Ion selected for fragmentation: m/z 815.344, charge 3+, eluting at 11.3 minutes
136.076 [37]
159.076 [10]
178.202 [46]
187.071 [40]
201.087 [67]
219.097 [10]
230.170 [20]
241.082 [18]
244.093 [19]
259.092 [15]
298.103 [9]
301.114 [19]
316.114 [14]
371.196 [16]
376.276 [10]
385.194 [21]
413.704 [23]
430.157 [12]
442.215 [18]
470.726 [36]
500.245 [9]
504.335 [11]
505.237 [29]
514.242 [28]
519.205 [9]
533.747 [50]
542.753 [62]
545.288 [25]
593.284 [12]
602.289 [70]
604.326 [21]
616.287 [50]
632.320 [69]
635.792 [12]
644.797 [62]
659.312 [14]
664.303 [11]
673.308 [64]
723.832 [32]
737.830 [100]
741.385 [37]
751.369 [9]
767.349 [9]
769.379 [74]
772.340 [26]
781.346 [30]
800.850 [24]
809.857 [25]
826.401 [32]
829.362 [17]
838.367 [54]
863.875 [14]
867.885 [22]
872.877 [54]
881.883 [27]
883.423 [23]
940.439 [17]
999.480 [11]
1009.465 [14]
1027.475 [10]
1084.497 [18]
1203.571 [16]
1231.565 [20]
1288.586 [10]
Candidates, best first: {"[+229.1629]-GGSGGSHGGGSGFGGESGGSYGGGEEA": "firm"}
Mods: a TMT 6/10/11-plex tag on the N-terminus
Elemental formula: C95[13C]4H143N30[15N]O42
Calculated monoisotopic mass: 2443.0111 Da
Bonds covered: 18 of 26
Protein's organism: Homo sapiens
Observed mass: 2443.010 Da
Termini: one end was not made by the enzyme
Ion assignments: imm. Y 136.076; int(GE-CO) 159.076; int(GE) 187.071; y2-H2O 201.087; y2 219.097; whole tag 230.170; int(EE-H2O) 241.082; int(GGE) 244.093; int(EE) 259.092; int(GEE-H2O) 298.103; int(GGGE) 301.114; int(GEE) 316.114; b7^2+ 385.194; b8^2+ 413.704; b9^2+ 442.215; b10^2+ 470.726; b11-H2O^2+ 505.237; b11^2+ 514.242; y6 519.205; b12-H2O^2+ 533.747; b12^2+ 542.753; b5 545.288; a6 604.326; b13^2+ 616.287; b6 632.320; b14-H2O^2+ 635.792; b14^2+ 644.797; b15-H2O^2+ 664.303; b15^2+ 673.308; b16^2+ 737.830; a7 741.385; b7-H2O 751.369; b7 769.379; b17-H2O^2+ 772.340; b17^2+ 781.346; b18-H2O^2+ 800.850; b18^2+ 809.857; b8 826.401; b19-H2O^2+ 829.362; b19^2+ 838.367; b20-H2O^2+ 872.877; b20^2+ 881.883; b9 883.423; b10 940.439; a11 999.480; b11-H2O 1009.465; b11 1027.475; b12 1084.497; a13 1203.571; b13 1231.565; b14 1288.586

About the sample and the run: The biological source of the sample is Mus musculus. The sample was digested using trypsin. Fragmentation: HCD; instrument: Orbitrap Fusion Lumos.